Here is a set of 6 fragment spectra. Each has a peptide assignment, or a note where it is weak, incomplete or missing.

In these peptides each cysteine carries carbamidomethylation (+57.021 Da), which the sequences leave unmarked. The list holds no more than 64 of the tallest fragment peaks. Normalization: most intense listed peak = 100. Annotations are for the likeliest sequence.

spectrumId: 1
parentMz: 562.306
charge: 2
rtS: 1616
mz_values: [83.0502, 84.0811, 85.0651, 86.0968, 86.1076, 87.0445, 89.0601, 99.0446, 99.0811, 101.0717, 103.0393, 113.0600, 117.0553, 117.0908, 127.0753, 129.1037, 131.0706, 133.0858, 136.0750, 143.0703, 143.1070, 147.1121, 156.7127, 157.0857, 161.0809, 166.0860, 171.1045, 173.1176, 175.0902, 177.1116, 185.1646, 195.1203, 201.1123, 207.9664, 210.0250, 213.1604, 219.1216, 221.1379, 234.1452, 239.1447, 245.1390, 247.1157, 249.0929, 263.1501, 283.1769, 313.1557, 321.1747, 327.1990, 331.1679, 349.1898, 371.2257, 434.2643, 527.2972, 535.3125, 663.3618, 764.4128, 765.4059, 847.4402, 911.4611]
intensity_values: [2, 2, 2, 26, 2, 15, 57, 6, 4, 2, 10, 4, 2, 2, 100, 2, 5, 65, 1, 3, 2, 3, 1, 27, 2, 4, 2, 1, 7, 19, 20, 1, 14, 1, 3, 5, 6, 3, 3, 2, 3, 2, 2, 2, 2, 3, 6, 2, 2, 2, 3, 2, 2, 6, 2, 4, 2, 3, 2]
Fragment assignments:
  147.1121 y1 +K
  234.1452 y2 +S
  321.1747 y3 +S
  434.2643 y4 +L
  535.3125 y5 +T
  663.3618 y6 +Q
  764.4128 y7 +T
  911.4611 y8 +M[Oxidation]
  213.1604 b2 +IV
  129.1037 y1-H2O
  185.1646 a2
  84.0811 K-NH3 immonium
  86.0968 L/I immonium
  101.0717 Q immonium
Top candidate: IVM[Oxidation]TQTLSSK
Certainty: 0.75
Runners-up: something unlisted (0.25)
Neutral mass: 1122.597 Da

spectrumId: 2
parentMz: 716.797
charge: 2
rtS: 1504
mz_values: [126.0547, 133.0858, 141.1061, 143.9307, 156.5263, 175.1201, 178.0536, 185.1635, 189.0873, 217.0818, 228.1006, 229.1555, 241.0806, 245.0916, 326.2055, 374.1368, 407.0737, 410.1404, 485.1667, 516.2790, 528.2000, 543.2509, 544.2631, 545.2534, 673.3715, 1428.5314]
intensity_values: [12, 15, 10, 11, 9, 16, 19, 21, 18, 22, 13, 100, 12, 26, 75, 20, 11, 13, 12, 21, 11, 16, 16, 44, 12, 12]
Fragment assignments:
  229.1555 y2 +PL
  326.2055 y3 +P
  217.0818 b2 +SE
  189.0873 a2
  374.1368 internal EPM[Oxidation]
Top candidate: SEEEPM[Oxidation]EEEPPL picked at isotope +1
Certainty: 0.40
Runners-up: SEEEP[Oxidation]MEEEPPL picked at isotope +1 (0.05); something unlisted (0.55)
The doubt is over which residue is modified.
Neutral mass: 1431.579 Da (M+1 peak)

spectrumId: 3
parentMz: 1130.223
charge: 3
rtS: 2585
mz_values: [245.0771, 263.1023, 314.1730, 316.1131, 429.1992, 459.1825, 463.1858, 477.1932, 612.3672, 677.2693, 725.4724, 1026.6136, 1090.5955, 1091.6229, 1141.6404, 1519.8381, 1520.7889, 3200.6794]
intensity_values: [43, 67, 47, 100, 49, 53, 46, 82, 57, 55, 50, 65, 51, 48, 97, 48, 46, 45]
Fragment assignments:
  1090.5955 y10
  612.3672 b6
Top candidate: DALAKLIDDYGVEEEPAELPEGTSLTVDNKR picked at isotope +1
Certainty: 0.30
Runners-up: DALAKLIDDYGVEEEPAELPEGTSLTVDN[Deamidated]KR (0.15); something unlisted (0.55)
A deamidated peptide is hard to tell from a heavier isotope of the unmodified one.
Neutral mass: 3387.647 Da (M+1 peak)

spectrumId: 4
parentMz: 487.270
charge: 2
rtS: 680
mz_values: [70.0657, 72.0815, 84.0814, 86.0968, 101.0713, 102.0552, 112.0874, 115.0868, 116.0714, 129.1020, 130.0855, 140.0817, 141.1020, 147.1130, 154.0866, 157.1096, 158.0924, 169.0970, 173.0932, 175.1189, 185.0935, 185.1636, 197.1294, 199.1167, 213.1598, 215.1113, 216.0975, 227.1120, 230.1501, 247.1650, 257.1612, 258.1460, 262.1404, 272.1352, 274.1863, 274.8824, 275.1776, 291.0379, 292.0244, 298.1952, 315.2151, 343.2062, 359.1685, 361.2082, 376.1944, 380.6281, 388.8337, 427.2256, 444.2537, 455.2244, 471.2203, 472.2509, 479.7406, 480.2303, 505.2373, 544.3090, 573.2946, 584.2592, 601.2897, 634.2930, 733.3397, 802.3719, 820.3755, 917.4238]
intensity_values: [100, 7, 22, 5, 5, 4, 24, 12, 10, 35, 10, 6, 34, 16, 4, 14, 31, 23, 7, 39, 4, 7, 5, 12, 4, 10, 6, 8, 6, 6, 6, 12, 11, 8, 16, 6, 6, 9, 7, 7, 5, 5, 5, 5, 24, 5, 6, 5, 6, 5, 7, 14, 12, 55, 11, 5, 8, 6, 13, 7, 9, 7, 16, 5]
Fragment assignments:
  147.1130 y1 +K
  262.1404 y2 +D
  361.2082 y3 +V
  169.0970 b2 +PA
  129.1020 y1-H2O
  130.0855 y1-NH3
  141.1020 a2
  70.0657 P immonium
  72.0815 V immonium
  84.0814 K-NH3 immonium
Top candidate: PATNTKVDK
Certainty: 0.45
Runners-up: something unlisted (0.55)
Neutral mass: 972.525 Da

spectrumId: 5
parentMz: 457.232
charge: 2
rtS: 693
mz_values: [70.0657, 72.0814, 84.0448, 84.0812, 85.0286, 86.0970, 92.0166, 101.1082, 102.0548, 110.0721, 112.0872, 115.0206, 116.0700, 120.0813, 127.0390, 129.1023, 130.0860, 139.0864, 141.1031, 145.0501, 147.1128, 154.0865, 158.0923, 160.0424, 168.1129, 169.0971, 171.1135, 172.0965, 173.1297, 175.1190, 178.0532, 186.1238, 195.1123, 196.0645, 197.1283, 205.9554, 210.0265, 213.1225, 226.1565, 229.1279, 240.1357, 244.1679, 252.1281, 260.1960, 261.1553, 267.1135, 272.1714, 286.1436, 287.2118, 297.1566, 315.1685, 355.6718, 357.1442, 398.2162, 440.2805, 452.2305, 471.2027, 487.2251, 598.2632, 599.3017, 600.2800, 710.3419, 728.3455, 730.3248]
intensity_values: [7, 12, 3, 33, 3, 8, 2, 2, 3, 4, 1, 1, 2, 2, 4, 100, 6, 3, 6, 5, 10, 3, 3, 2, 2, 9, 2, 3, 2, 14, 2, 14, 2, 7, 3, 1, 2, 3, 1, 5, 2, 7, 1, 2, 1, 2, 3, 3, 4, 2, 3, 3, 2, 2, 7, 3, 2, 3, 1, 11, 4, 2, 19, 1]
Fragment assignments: -
Top candidate: no reliable match
Neutral mass: 912.449 Da

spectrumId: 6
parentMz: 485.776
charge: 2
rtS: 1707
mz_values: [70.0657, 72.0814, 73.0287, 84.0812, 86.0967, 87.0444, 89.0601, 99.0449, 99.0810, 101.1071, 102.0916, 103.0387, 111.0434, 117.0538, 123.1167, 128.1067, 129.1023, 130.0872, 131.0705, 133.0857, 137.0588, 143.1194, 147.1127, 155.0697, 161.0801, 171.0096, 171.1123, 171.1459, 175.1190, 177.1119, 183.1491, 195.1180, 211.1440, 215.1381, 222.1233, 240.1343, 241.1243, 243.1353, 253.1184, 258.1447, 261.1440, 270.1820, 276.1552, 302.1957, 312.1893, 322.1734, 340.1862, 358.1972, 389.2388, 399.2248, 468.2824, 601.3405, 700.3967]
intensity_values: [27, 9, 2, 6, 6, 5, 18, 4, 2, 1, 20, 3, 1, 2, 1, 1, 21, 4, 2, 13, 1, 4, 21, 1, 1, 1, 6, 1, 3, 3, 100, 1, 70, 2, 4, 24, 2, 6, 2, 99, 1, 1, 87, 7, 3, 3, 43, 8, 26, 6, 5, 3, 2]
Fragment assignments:
  147.1127 y1 +K
  276.1552 y2 +E
  389.2388 y3 +L
  211.1440 b2 +LP
  340.1862 b3 +E
  129.1023 y1-H2O
  130.0872 y1-NH3
  258.1447 y2-H2O
  322.1734 b3-H2O
  183.1491 a2
  312.1893 a3
  215.1381 internal EI-CO
  243.1353 internal EI
  70.0657 P immonium
  84.0812 K-NH3 immonium
  86.0967 L/I immonium
  101.1071 K immonium
Top candidate: LPEEILEK
Certainty: 0.90
Runners-up: none
PTMs: none | Neutral mass: 969.537 Da | Peptide ends: one end was not made by the enzyme | Residues the ladder does not order: L1-P2, E4-I5

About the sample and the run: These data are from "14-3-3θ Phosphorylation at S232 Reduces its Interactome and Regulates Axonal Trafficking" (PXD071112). In terms of species, the sample is from Mus musculus. Proteolysis: trypsin. Recorded with HCD fragmentation (instrument: LTQ Orbitrap Velos).